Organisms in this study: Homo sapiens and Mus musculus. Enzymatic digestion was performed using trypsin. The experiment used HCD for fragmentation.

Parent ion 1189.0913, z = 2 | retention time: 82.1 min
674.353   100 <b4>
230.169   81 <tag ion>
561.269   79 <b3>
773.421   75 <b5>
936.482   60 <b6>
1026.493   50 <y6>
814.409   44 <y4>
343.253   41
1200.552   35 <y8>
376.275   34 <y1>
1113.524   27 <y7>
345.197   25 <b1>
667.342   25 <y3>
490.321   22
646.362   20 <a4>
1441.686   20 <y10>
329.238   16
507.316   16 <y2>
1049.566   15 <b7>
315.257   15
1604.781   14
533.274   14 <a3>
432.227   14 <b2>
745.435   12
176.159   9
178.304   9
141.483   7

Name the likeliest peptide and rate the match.
(+229.16)-DSELVYLQSSPDFC(+57.02)MK(+229.16), probability 99%

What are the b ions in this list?
b1, b2, b3, b4, b5, b6 and b7.

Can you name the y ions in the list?
y1, y2, y3, y4, y6, y7, y8 and y10.